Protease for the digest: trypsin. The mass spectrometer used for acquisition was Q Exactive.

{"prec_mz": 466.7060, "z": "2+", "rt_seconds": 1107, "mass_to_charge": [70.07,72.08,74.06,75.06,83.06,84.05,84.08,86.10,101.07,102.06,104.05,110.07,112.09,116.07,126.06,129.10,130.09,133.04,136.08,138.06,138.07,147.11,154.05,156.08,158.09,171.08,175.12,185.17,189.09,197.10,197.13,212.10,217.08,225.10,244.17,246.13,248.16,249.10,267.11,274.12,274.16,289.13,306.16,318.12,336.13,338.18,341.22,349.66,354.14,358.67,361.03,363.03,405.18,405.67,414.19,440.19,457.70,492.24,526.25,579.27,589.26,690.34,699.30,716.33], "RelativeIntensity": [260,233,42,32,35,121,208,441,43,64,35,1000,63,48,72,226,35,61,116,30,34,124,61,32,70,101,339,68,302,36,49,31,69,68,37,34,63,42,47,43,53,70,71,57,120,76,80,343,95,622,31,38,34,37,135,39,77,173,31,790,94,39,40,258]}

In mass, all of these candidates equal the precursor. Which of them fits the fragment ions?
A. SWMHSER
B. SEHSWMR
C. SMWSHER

SEHSWMR, option B. Series b and y, matched ions: 2 for A, 8 for B and 1 for C.

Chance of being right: 0.99
Annotation: 110.07 is imm. H | 579.27 is y4 | 358.67 is y5 2+ | 349.66 is y5-H2O 2+ | 175.12 is y1 | 189.09 is a2 | 716.33 is y5 | 492.24 is y3 | 414.19 is y6-H2O 2+ | 84.05 is imm. E-H2O | 336.13 is b3-H2O | 354.14 is b3 | 457.70 is precursor-H2O 2+ | 306.16 is y2 | 158.09 is y1-NH3 | 289.13 is y2-NH3 | 217.08 is b2 | 225.10 is internal HS | 102.06 is imm. E | 112.09 is imm. R-NH3 | 267.11 is internal EH | 274.12 is internal SW | 249.10 is internal EH-H2O | 197.10 is internal HS-CO | 104.05 is imm. M | 246.13 is internal SW-CO